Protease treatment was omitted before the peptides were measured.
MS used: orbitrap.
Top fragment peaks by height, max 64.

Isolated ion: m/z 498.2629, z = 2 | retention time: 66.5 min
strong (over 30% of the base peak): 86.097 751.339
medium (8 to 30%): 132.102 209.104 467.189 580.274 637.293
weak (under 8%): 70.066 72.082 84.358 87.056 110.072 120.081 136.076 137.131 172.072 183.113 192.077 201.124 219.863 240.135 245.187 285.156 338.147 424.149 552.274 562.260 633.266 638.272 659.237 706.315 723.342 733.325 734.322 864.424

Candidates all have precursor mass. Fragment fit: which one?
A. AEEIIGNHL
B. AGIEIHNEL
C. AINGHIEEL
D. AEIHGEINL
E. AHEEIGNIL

Option E: AHEEIGNIL. Matched b and y ions per candidate: 2 for A, 2 for B, 2 for C, 3 for D and 9 for E.

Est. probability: 0.99
Fragment matches: 86.10 [imm L/I], 751.34 [b7], 132.10 [y1], 580.27 [b5], 467.19 [b4], 209.10 [b2], 637.29 [b6], 338.15 [b3], 723.34 [a7], 245.19 [y2], 87.06 [imm N], 864.42 [b8], 172.07 [internal GN], 110.07 [imm H], 285.16 [internal IGN], 733.33 [b7-H2O], 562.26 [b5-H2O]